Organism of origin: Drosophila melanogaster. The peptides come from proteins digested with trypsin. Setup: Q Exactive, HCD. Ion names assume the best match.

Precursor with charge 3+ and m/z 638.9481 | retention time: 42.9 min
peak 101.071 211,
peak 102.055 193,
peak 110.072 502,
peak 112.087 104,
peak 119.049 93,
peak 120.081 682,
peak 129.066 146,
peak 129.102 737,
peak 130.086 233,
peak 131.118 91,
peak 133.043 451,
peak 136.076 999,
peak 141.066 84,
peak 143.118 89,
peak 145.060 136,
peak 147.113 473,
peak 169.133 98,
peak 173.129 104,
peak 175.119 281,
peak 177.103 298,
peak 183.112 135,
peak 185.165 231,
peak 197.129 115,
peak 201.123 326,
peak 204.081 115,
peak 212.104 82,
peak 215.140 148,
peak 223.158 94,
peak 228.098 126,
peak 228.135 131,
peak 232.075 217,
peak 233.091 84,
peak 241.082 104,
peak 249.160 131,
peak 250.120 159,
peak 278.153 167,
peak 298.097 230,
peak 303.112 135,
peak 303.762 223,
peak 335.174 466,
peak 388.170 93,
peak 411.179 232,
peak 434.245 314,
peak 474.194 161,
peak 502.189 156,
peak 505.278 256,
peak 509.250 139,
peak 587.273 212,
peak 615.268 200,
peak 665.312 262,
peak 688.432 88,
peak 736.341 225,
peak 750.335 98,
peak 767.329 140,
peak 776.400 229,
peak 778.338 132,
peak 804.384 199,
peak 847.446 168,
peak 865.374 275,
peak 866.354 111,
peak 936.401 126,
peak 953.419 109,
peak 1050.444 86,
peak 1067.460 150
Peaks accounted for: 147.113 y1 +K | 278.153 y2 +M | 335.174 y3 +G | 434.245 y4 +V | 505.278 y5 +A | 665.312 y6 +C(cam) | 736.341 y7 +A | 502.189 b4 | 615.268 b5 +L | 778.338 b6 +Y | 865.374 b7 +S | 1050.444 b9 +GQ | 129.102 y1-H2O | 130.086 y1-NH3 | 177.103 a2 | 474.194 a4 | 587.273 a5 | 750.335 a6 | 145.060 internal-SG | 204.081 internal-AC(cam)-CO | 228.135 internal-AVG | 232.075 internal-AC(cam) | 298.097 internal-C(cam)H | 303.112 internal-AC(cam)A | 411.179 internal-C(cam)HL | 101.071 imm Q | 102.055 imm E | 110.072 imm H | 120.081 imm F | 133.043 imm C(cam) | 136.076 imm Y
Rank 1: GFC(cam)HLYSGQEAC(cam)AVGMK
Match confidence: high, 99%
Runners-up: none close
PTMs: carbamidomethylation on C3 and carbamidomethylation on C12; Error: +0.1 ppm; Explained intensity: 66%; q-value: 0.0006